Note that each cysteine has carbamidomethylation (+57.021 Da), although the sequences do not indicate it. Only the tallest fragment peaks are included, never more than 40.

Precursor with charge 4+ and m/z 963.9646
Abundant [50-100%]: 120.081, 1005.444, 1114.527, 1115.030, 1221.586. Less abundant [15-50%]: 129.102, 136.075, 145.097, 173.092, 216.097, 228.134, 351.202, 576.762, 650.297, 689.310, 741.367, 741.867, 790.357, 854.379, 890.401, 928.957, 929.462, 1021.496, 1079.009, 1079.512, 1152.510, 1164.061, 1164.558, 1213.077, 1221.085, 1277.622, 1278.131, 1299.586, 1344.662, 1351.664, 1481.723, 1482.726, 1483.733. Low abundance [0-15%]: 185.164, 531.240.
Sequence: TADKDSATSQFFINVADNAFLDHGQRDFGYAVFGK (confidence 0.90)
PTMs: none
Elemental formula: C173H250N46O55
Share of listed intensity explained: 84%
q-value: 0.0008
From protein: Peptidyl-prolyl cis-trans isomerase A (ppiA, P0AFL5)
Protein's organism: Escherichia coli
Observed mass: 3851.829 Da
Residues the ladder does not order: T1-A2, D3-D5, S6-A7, S9-Q10, N18-A19, F20-D22, G24-V32, F33-K35
Ion assignments:
  1115.03 y(20) 2+ 13C
  120.08 imm F
  1114.53 y(20) 2+
  1005.44 b(10)
  351.20 y(3)
  1278.13 y(23) 2+ 13C
  1079.51 y(19) 2+ 13C
  576.76 b(11) 2+
  741.87 y(13) 2+ 13C
  1152.51 b(11)
  1021.50 y(18) 2+
  1299.59 b(12)
  1164.56 y(21) 2+ 13C
  741.37 y(13) 2+
  129.10 y(1)-H2O
  216.10 internal SQ
  1344.66 y(12)
  1483.73 y(13) 13C2
  790.36 b(8)
  1277.62 y(23) 2+
  929.46 y(16) 2+ 13C
  173.09 b(2)
  145.10 a(2)
  1482.73 y(13) 13C
  1221.09 y(22) 2+
  228.13 internal IN
  1164.06 y(21) 2+
  1079.01 y(19) 2+
  650.30 b(12) 2+
  1481.72 y(13)
  928.96 y(16) 2+
  689.31 b(7)
  136.08 imm Y
  531.24 b(5)

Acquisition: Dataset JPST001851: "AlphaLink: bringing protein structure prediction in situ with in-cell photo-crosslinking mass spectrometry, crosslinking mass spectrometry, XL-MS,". The sample under study is from Escherichia coli. Photo-leucine labelled E. coli UV-crosslinked in cells; membrane enrichment, SDS-PAGE in-gel trypsin digestion, SCX then SEC fractionation; C18 nanoLC on Orbitrap Fusion Lumos, DDA, decision-tree HCD, Orbitrap MS2. The sample was digested using trypsin. MS instrument: Orbitrap Fusion Lumos.